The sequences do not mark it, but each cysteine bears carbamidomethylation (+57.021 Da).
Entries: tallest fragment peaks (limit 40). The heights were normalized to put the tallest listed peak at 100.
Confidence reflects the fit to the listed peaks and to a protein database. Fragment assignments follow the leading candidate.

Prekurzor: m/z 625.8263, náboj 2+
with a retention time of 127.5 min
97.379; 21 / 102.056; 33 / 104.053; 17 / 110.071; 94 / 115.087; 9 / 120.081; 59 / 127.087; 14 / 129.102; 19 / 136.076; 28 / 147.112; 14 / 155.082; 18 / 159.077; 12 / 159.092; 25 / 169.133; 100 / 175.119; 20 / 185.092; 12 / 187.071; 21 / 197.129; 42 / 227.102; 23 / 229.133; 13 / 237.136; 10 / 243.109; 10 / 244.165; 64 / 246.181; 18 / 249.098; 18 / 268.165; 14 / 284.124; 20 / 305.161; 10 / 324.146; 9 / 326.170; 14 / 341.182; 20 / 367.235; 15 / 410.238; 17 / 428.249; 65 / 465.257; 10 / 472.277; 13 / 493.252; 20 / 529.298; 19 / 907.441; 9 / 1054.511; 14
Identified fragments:
y1 +K: 147.11
y2 +V: 246.18
y4 +PE: 472.28
y5 +G: 529.30
y9: 907.44
y10 +F: 1054.51
b2 +PV: 197.13
y1-18: 129.10
a2: 169.13
internal GPE: 284.12
internal PEV: 326.17
imm. E: 102.06
imm. F: 120.08
imm. Y: 136.08
Candidate: PVFGGTYGPEVK
Probability: 99%
Modifications: none | Elemental formula: C59H87N13O17 | Monoisotopic mass: 1249.6343 Da | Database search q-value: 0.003 | Neutral mass: 1249.638 Da | Cleavage: one end was not made by the enzyme | Order taken from the database: P1-V2, G4-Y7, P9-E10

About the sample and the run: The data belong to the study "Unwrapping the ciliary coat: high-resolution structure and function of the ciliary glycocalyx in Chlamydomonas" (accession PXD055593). Sample species: Chlamydomonas reinhardtii. Digestion: trypsin. MS/MS on Q Exactive HF, fragmentation by HCD.